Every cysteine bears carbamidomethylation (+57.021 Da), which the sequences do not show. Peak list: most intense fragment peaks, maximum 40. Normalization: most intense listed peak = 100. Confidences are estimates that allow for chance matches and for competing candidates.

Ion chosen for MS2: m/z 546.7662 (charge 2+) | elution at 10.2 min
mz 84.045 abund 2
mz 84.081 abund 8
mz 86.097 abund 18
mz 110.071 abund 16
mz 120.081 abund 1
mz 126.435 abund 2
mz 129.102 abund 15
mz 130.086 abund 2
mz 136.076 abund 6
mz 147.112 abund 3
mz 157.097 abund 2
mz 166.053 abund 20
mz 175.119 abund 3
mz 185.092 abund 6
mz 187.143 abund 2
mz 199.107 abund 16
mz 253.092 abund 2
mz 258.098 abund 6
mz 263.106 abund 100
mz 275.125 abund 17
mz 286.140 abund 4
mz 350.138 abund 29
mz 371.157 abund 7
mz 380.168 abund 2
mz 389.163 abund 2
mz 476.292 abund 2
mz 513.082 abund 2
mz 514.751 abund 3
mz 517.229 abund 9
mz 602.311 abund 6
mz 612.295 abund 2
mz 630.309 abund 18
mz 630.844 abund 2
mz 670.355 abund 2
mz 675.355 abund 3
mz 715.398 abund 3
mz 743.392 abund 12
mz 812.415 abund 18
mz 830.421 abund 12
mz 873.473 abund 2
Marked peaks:
- imm(Q-17), 84.05
- imm(L/I), 86.10
- imm(H), 110.07
- SP-28 internal, 157.10
- y1, 166.05
- SP internal, 185.09
- y2-64, 199.11
- y2, 263.11
- b2, 275.13
- y3-64, 286.14
- y3, 350.14
- b3-18, 371.16
- HNQ internal, 380.17
- b3, 389.16
- b4, 517.23
- a5, 602.31
- b5-18, 612.30
- b5, 630.31
- a6, 715.40
- b6, 743.39
- b7-18, 812.42
- b7, 830.42
Top hit: HHNQLISPM(ox) 99%
Modifications: oxidation on M9
Chemical formula: C46H73N15O14S
Calculated mass: 1091.5182 Da
Error: -0.3 ppm
Backbone bonds with an ion: 7 of 8
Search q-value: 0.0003
From protein: Dipeptidase (SMACR_06589, A0A8S8ZTT7)
Species: Sordaria macrospora
Stretches of unproven order: none

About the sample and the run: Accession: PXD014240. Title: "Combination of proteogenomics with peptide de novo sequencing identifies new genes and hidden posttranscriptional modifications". The sample originates from Sordaria macrospora. Sample conditions: strain: R19027 (wild type); genotype: wild type; genome: PRJNA391581; material: mycelium; time: 7 days; medium: BMM liquid medium; method: trypsin digestion, pH 8. Enzyme: trypsin.